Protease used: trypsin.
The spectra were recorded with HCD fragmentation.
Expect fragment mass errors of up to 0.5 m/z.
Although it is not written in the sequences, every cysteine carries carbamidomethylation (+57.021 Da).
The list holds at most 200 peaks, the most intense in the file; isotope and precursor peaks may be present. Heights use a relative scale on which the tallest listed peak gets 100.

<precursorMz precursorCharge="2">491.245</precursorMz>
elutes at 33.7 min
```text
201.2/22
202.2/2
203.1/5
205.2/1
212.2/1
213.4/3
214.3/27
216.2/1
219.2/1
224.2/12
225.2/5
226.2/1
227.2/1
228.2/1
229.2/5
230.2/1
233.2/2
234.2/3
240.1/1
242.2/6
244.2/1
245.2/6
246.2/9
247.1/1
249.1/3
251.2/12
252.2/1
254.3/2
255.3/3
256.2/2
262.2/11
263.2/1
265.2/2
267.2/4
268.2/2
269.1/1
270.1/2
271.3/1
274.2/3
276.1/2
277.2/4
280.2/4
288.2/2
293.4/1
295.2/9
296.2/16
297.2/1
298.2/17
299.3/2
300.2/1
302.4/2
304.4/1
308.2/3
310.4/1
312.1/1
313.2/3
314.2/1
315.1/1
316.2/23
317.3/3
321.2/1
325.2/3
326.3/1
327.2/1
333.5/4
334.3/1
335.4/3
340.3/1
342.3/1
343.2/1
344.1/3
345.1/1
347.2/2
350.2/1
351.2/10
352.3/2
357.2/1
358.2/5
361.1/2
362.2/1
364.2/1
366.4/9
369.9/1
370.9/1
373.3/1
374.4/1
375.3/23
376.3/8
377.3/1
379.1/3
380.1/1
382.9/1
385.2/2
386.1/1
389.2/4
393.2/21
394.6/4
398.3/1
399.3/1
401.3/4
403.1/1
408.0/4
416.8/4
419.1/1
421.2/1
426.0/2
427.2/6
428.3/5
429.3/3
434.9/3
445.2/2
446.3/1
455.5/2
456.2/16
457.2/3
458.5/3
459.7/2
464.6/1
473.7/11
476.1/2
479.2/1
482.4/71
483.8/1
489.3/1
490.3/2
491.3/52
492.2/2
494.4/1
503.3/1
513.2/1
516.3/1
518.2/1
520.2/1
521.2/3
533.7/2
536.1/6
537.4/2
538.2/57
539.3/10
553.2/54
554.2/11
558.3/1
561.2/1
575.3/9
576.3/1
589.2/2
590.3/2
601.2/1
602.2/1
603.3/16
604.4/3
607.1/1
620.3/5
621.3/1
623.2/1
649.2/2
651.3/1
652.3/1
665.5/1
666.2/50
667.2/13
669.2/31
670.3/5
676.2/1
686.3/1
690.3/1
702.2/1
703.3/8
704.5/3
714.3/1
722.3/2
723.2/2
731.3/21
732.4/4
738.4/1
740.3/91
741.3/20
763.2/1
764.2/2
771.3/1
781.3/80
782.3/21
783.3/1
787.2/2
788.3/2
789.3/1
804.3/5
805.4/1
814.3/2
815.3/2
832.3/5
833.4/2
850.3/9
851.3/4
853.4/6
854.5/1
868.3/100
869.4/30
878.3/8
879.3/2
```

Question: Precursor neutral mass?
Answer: It is 980.475 Da, since (m/z − 1.00728) × 2 gives that value.

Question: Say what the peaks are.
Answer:
201.2: b2
246.2: y2
298.2: b3-H2O
316.2: b3
375.3: y3-H2O
376.3: y3-H2O M+1
393.2: y3
482.4: p-H2O++
553.2: y4
554.2: y4 M+1
589.2: b5
666.2: y5
667.2: y5 M+1
781.3: y6
782.3: y6 M+1
850.3: y7-H2O
868.3: y7
869.4: y7 M+1

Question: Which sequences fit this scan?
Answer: LSDLCFAR
Estimated confidence: secure